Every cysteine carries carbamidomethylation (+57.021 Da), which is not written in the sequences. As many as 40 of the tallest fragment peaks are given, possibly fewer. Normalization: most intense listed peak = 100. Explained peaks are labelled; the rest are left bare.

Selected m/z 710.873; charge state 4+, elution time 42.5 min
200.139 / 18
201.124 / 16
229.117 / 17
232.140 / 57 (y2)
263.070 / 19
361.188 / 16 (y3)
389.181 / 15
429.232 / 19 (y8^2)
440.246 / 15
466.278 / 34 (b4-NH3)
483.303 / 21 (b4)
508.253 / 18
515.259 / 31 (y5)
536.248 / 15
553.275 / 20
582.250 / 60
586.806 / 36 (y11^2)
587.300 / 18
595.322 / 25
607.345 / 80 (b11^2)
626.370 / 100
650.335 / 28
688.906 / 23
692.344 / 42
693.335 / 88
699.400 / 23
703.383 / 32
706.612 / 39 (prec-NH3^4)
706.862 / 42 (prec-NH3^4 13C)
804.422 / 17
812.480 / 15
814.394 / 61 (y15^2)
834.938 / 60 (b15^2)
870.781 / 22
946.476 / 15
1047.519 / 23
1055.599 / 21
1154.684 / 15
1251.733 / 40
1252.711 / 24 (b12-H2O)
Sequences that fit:
1) RVNLPPAPRPDGPWDVSEVSRPGEGR, fairly confident
Mods: none; Calculated monoisotopic mass: 2839.4478 Da; Share of listed intensity explained: 41%; Bond coverage: 7 of 25; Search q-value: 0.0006; From protein: DUF3710 domain-containing protein (OGH68_28015, A0ABY6IG91); Order not fixed by the main ion series: R1-L4, P5-D11, G12-D15, V16-E18, V19-R21, P22-G23, G25-R26

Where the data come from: The sample under study is from Streptomyces peucetius subsp. caesius. The digesting enzyme was trypsin. Mass spectrometer Q Exactive HF, fragmentation HCD.